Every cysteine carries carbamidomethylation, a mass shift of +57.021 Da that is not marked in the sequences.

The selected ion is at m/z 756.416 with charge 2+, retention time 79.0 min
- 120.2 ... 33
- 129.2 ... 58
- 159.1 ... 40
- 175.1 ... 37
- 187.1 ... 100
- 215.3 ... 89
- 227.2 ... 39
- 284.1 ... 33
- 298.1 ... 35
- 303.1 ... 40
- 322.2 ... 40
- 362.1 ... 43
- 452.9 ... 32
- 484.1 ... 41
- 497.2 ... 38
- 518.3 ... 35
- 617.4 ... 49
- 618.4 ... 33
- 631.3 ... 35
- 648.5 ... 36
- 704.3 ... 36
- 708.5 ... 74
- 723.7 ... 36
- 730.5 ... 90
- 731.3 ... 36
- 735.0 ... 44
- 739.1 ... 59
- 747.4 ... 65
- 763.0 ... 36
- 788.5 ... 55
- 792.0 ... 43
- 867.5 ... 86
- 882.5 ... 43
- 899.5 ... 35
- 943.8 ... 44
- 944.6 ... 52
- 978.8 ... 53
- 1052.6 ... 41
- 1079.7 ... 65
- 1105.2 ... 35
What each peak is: 175.1 y(1) +R; 518.3 y(5); 617.4 y(6) +V; 730.5 y(7) +L; 978.8 y(9) +TF; 1079.7 y(10) +T; 215.3 b(2) +TL; 362.1 b(3) +F; 747.4 precursor-H2O²⁺; 120.2 imm(F)
Best match: TLFATTFLVNGATR (prob. 0.99)
Chemical formula: C69H110N18O20
Bonds covered: 8 of 13
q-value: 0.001
Observed mass: 1510.817 Da
Residues whose order the peaks leave open: T1-L2, T6-F7, N10-T13

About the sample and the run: This sample is of Methylorubrum extorquens PA1 origin. Experimental condition: strain: PA1; material: bacterial cells. The peptides result from digestion with trypsin. Mass spectrometer Orbitrap Fusion, fragmentation HCD. Fragment masses are of low resolution, good to about 0.5 m/z.